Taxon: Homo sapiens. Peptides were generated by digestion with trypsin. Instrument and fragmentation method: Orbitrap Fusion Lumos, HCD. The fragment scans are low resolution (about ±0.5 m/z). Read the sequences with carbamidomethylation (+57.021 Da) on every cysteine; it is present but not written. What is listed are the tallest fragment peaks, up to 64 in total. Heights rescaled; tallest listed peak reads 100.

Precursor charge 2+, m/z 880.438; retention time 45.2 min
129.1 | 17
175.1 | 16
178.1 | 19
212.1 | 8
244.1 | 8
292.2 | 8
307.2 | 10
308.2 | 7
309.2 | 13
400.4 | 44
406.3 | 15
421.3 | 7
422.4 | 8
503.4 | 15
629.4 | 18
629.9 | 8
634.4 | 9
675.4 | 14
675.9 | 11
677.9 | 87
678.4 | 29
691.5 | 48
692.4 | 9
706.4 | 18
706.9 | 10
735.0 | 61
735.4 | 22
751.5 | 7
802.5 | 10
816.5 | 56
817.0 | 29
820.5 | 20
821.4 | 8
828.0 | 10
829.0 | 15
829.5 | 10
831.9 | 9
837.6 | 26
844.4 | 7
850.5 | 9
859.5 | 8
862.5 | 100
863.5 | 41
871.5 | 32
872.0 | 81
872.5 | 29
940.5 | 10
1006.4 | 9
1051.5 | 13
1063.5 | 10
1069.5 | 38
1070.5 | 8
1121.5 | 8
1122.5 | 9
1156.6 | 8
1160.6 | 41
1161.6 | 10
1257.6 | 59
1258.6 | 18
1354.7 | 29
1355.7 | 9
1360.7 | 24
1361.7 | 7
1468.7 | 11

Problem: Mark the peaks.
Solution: 175.1 y1, 400.4 y3, 634.4 y5, 691.5 y6, 820.5 y7, 1006.4 y8, 1063.5 y9, 1160.6 y10, 1257.6 y11, 629.4 y11++, 1354.7 y12, 677.9 y12++, 706.4 y13++, 1468.7 y14, 735.0 y14++, 816.5 y15++, 292.2 b2, 406.3 b4, 503.4 b5, 940.5 b9, 1069.5 b10, 1360.7 b13, 802.5 y7-H2O, 1051.5 b10-H2O, 871.5 p-H2O++, 692.4 y6 M+1, 821.4 y7 M+1, 1070.5 b10 M+1, 1161.6 y10 M+1, 1258.6 y11 M+1, 1355.7 y12 M+1, 1361.7 b13 M+1

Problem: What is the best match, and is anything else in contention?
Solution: KYGGPPPGWEGPHPQR (99%)